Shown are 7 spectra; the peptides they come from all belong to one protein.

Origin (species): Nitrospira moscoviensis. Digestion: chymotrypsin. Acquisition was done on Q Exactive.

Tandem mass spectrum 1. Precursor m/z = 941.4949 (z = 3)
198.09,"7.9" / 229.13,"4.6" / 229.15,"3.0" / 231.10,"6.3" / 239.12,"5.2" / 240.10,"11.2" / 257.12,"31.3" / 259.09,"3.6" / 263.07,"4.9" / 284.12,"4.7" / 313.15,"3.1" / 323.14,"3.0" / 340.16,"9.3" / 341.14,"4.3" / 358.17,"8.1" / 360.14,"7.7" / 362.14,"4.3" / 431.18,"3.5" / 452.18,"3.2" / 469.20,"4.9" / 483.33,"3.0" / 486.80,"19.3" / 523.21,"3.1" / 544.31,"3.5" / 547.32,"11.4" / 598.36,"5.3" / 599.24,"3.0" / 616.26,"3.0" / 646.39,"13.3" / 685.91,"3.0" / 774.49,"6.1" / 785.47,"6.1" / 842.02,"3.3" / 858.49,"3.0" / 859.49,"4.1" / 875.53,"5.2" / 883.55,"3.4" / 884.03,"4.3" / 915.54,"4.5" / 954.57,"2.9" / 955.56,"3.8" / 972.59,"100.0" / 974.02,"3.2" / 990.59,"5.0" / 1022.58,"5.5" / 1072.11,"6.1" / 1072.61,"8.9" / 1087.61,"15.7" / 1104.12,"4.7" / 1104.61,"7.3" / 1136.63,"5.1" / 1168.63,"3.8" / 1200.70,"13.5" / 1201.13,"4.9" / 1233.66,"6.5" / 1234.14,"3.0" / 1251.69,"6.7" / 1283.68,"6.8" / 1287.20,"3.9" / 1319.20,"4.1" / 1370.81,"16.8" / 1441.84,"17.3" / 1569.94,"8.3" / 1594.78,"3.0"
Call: NAATEEYVDM[+15.9949]IKAGIIDPTKVSRTAL
Assignment confidence: near certain
Competing matches: nothing close
Peak annotations: 229.13: a3, 231.10: internal-TE, 239.12: b3-H2O, 240.10: b3-NH3, 257.12: b3, 259.09: internal-EE, 263.07: internal-DM[+15.9949], 340.16: b4-H2O, 341.14: b4-NH3, 358.17: b4, 360.14: internal-TEE, 362.14: internal-VDM[+15.9949], 431.18: internal-ATEE, 469.20: b5-H2O, 486.80: y9++, 523.21: internal-TEEY, 544.31: y10++, 547.32: y5, 599.24: b6-NH3, 616.26: b6, 646.39: y6, 685.91: y13++, 774.49: y7, 785.47: y15++, 842.02: y16++, 875.53: y8, 915.54: y17++, 954.57: y9-H2O, 955.56: y9-NH3, 972.59: y9, 990.59: y19-CH4SO++, 1022.58: y19++, 1072.11: y20-CH4SO++, 1087.61: y10, 1104.12: y20++, 1104.61: y20++ isotope, 1136.63: y21-CH4SO++, 1168.63: y21++, 1200.70: y11, 1251.69: y23-CH4SO++, 1283.68: y23++, 1287.20: y24-CH4SO++, 1319.20: y24++, 1370.81: y13, 1441.84: y14, 1569.94: y15

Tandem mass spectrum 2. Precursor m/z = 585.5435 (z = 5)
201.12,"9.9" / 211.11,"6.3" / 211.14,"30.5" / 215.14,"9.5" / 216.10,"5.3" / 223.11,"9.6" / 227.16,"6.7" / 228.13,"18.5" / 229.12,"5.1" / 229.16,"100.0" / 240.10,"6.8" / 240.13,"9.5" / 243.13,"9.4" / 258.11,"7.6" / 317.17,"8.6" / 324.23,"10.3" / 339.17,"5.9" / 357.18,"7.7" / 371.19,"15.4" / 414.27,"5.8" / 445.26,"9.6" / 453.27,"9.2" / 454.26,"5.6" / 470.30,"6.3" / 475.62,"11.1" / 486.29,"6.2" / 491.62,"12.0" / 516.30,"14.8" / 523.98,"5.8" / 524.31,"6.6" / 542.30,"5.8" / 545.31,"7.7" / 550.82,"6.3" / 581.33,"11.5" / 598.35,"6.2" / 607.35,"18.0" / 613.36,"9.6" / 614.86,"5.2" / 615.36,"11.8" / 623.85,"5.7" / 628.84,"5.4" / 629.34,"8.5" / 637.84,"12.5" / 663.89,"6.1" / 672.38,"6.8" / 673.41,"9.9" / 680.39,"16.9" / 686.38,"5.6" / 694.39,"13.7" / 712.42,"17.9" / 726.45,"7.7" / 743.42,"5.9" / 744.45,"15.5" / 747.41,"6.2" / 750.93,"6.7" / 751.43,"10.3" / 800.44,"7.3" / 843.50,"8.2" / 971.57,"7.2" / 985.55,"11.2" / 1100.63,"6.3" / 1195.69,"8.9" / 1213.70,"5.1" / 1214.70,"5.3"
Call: INEKKISSMKDLLPILEQVAKMGKPL
Assignment confidence: near certain
Competing matches: nothing close
Peak annotations: 201.12: internal-IS, 211.11: b2-NH3, 211.14: y2-H2O, 215.14: internal-LE-CO, 228.13: b2, 229.12: internal-DL, 229.16: y2, 240.10: internal-EQ-H2O, 243.13: internal-LE, 258.11: internal-EQ, 317.17: internal-KMG, 324.23: internal-LLP, 339.17: b3-H2O, 357.18: b3, 371.19: internal-LEQ, 414.27: y4, 445.26: internal-KMGK, 453.27: internal-PILE, 470.30: internal-KDLL, 486.29: y9++, 542.30: y10-NH3++, 545.31: y5, 550.82: y10++, 581.33: internal-PILEQ, 598.35: y11-H2O++, 607.35: y11++, 613.36: b5, 628.84: b11-H2O++, 629.34: b11-NH3++, 637.84: b11++, 663.89: y12++, 673.41: y6, 694.39: b12++, 712.42: y13++, 726.45: b6, 744.45: y7, 750.93: b13++, 751.43: b13++ isotope, 843.50: y8, 971.57: y9, 1100.63: y10, 1195.69: y11-H2O, 1213.70: y11, 1214.70: y11 isotope

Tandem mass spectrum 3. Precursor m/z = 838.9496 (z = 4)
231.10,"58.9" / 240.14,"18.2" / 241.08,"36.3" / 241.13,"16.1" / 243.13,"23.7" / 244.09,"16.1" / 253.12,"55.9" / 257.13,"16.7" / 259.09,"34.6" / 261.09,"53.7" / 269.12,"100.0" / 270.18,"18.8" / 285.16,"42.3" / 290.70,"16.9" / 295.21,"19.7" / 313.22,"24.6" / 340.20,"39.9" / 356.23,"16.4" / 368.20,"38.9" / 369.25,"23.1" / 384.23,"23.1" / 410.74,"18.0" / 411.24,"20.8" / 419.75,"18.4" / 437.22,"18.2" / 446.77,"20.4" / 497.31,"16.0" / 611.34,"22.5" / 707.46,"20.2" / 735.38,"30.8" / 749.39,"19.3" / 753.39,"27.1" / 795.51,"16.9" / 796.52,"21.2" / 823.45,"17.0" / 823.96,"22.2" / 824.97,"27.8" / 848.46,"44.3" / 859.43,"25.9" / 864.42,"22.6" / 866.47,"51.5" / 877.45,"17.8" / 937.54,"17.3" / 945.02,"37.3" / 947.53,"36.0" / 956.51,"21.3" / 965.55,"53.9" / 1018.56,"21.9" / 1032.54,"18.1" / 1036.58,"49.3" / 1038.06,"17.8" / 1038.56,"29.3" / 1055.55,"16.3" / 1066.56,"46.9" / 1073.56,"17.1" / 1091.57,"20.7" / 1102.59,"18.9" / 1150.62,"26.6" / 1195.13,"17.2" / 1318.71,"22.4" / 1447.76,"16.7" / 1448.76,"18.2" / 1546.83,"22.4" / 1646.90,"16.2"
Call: EEPIRQIVANAGGEGSVVVEKVRADKNVNAGF
Assignment confidence: near certain
Competing matches: nothing close
Peak annotations: 231.10: a2, 241.08: b2-H2O, 244.09: internal-GGE, 257.13: internal-ANA, 259.09: b2, 285.16: internal-VAN, 368.20: b6-H2O++, 611.34: b11++, 707.46: internal-PIRQIV, 735.38: b6-H2O, 749.39: y7, 753.39: b6, 823.45: y15++, 823.96: y15++ isotope, 848.46: b7-H2O, 864.42: y8, 866.47: b7, 945.02: y18++, 947.53: b8-H2O, 965.55: b8, 1018.56: b9-H2O, 1036.58: b9, 1038.06: y20++, 1038.56: y20++ isotope, 1066.56: y21++, 1073.56: y10-H2O, 1091.57: y10, 1150.62: b10, 1318.71: y12, 1447.76: y13, 1448.76: y13 isotope, 1546.83: y14

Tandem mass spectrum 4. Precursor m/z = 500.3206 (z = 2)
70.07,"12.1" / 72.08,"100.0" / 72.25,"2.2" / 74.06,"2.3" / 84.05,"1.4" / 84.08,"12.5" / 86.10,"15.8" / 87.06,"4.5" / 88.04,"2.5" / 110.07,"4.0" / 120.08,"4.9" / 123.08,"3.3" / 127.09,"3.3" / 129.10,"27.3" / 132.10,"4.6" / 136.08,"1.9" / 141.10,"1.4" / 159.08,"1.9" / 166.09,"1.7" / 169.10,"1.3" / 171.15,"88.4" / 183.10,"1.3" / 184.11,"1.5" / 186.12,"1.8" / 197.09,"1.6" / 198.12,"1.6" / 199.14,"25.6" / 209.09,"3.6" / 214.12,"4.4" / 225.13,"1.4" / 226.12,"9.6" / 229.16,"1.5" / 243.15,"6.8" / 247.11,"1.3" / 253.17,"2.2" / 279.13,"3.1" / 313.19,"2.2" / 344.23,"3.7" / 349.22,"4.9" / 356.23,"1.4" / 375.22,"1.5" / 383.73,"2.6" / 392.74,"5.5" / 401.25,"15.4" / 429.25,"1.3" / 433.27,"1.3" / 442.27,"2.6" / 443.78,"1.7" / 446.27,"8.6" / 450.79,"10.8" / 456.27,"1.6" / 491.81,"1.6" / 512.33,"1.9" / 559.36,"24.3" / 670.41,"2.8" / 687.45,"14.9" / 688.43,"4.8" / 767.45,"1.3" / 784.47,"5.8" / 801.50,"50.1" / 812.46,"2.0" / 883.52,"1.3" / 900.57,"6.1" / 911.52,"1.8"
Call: VVNKLRGTL
Assignment confidence: near certain
Competing matches: nothing close
Peak annotations: 72.08: imm. V, 74.06: imm. T, 84.08: imm. K-NH3, 86.10: imm. L/I, 87.06: imm. N, 132.10: y1, 159.08: internal-GT, 171.15: a2, 186.12: internal-VN-CO, 199.14: b2, 214.12: internal-VN, 243.15: internal-NK, 313.19: b3, 344.23: y6++, 356.23: internal-NKL, 392.74: y7-NH3++, 401.25: y7++, 429.25: y4-NH3, 442.27: y8-NH3++, 446.27: y4, 450.79: y8++, 491.81: prec-NH3++, 512.33: internal-NKLR, 559.36: y5, 687.45: y6, 784.47: y7-NH3, 801.50: y7, 900.57: y8

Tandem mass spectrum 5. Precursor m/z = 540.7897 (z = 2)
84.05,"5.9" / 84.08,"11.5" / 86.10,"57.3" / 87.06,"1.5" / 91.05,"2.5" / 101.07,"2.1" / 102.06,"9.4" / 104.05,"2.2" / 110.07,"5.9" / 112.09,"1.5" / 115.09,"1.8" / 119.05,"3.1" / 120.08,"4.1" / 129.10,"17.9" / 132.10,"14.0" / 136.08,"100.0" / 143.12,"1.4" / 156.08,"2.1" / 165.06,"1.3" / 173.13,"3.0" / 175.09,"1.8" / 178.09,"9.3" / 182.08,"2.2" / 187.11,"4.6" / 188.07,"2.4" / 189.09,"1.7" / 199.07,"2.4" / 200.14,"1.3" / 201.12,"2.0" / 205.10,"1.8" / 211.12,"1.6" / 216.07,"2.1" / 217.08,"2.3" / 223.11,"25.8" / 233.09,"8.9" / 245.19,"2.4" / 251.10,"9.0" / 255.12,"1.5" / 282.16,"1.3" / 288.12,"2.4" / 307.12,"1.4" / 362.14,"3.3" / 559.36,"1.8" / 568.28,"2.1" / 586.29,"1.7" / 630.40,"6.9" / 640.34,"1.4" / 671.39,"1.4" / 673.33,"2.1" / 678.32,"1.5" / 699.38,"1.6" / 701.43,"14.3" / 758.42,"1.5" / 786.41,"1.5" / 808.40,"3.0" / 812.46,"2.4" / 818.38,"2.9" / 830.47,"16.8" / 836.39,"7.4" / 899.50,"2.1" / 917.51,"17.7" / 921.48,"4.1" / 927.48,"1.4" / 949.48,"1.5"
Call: YSEAARASIL
Assignment confidence: near certain
Competing matches: nothing close
Peak annotations: 84.05: imm. E-H2O, 86.10: imm. L/I, 102.06: imm. E, 112.09: imm. R-NH3, 132.10: y1, 136.08: imm. Y, 173.13: internal-SI-CO, 189.09: internal-SE-CO, 199.07: internal-SE-H2O, 201.12: internal-SI, 217.08: internal-SE, 223.11: a2, 233.09: b2-H2O, 245.19: y2, 251.10: b2, 288.12: internal-SEA, 362.14: b3-H2O, 559.36: y5, 630.40: y6, 678.32: b6, 701.43: y7, 808.40: a8, 812.46: y8-H2O, 818.38: b8-H2O, 830.47: y8, 836.39: b8, 899.50: y9-H2O, 917.51: y9, 921.48: a9, 949.48: b9

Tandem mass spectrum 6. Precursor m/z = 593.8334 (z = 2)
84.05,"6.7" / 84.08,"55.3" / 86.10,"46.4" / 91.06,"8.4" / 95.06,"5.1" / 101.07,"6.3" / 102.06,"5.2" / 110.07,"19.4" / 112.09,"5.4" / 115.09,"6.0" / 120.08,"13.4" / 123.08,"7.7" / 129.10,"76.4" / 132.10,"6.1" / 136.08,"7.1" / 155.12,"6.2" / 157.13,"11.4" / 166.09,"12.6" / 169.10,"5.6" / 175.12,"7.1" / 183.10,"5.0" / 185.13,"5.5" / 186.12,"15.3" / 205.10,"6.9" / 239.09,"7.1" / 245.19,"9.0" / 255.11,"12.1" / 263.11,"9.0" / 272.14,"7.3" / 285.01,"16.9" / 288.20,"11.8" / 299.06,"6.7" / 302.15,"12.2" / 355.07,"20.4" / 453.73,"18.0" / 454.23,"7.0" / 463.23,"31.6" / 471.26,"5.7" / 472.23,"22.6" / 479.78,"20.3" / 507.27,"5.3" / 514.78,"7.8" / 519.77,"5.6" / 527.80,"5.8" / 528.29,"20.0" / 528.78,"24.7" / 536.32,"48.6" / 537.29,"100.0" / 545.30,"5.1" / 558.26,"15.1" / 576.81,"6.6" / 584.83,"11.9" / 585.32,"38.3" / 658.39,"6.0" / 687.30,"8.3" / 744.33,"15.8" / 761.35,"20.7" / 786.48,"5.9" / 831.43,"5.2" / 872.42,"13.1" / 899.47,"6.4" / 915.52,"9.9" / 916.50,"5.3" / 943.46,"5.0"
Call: DREKLQERL
Assignment confidence: near certain
Competing matches: nothing close
Peak annotations: 84.05: imm. E-H2O, 84.08: imm. K-NH3, 86.10: imm. L/I, 101.07: imm. Q, 102.06: imm. E, 112.09: imm. R-NH3, 132.10: y1, 255.11: b2-NH3, 272.14: b2, 288.20: y2, 519.77: b8-NH3++, 527.80: y8-NH3++, 528.29: b8++, 536.32: y8++, 545.30: y4, 584.83: prec-H2O++, 585.32: prec-NH3++, 658.39: y5, 786.48: y6, 899.47: b7, 915.52: y7

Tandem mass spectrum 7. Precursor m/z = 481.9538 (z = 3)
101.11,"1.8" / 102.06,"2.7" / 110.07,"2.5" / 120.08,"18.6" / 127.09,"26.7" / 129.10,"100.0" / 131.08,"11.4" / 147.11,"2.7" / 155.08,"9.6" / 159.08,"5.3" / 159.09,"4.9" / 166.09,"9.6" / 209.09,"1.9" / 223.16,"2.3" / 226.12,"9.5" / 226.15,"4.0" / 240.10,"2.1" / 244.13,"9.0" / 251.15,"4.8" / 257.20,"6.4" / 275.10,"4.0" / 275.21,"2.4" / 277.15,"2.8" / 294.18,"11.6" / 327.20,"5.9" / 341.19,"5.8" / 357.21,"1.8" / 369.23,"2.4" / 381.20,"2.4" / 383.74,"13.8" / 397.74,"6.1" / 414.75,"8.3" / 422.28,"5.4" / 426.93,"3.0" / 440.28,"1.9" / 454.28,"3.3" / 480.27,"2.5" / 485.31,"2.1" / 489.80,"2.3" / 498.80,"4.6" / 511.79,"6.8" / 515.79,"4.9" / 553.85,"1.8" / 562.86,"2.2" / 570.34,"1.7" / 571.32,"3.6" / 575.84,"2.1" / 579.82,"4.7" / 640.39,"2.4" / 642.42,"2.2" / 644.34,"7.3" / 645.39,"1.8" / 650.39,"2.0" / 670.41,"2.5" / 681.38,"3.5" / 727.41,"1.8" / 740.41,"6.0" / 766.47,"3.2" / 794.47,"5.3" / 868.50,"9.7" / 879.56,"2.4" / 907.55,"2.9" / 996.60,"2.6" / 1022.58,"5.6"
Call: GPKGRNAILDKKF
Assignment confidence: near certain
Competing matches: nothing close
Peak annotations: 101.11: imm. K, 120.08: imm. F, 127.09: a2, 155.08: b2, 166.09: y1, 277.15: y2-NH3, 294.18: y2, 341.19: b7++, 357.21: internal-LDK, 397.74: b8++, 422.28: y3, 454.28: b9++, 485.31: internal-LDKK, 511.79: b10++, 575.84: b11++, 645.39: y11++, 650.39: y5, 681.38: b7, 766.47: a8, 794.47: b8, 879.56: a9, 907.55: b9, 1022.58: b10

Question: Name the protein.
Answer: Chaperonin GroEL (groEL, A0A0K2G9S5).

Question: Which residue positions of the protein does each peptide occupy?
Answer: YSEAARASIL (7-16), GPKGRNAILDKKF (31-43), INEKKISSMKDLLPILEQVAKMGKPL (221-246), VVNKLRGTL (262-270), DREKLQERL (360-368), EEPIRQIVANAGGEGSVVVEKVRADKNVNAGF (446-477), NAATEEYVDMIKAGIIDPTKVSRTAL (478-503).

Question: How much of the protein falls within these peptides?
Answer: They cover 23% of the protein, 125 of its 545 residues.